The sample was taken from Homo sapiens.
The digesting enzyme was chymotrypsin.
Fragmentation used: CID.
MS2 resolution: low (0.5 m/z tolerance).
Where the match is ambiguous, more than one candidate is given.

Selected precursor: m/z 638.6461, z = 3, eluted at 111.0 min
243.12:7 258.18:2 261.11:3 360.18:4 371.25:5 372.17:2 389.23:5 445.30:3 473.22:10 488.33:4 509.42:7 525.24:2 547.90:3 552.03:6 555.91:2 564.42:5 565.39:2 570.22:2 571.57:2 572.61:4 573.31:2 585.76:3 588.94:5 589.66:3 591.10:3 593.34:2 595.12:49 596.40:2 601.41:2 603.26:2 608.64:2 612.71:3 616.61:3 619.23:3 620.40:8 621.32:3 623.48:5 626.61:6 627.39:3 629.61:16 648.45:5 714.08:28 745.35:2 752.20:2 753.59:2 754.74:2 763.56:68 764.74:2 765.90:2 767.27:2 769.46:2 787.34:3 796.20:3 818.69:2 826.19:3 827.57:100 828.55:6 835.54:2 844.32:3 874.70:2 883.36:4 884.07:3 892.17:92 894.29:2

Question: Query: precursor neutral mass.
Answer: It is 1912.916 Da, since (m/z − 1.00728) × 3 gives that value.

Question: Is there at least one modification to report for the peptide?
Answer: No modifications to list.

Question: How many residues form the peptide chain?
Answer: Residues: 16.

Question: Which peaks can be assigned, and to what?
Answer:
y2 +EL: 261.11
y3 +Q: 389.23
y5 +MV: 619.23
y7 +PA: 787.34
b12(2+): 714.08
b13(2+) +V: 763.56
b14(2+) +Q: 827.57
b15(2+) +E: 892.17
b15(3+): 595.12
y2-18: 243.12

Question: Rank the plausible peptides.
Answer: FNKDGFRDFPAMVQEL, probability 0.99

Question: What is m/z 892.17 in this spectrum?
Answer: It is b15(2+) at m/z 892.17: the first 15 residues (FNKDGFRDFPAMVQE), charge 2+.

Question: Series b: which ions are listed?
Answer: b12, b13, b14 and b15.

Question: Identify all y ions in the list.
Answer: y2, y3, y5 and y7.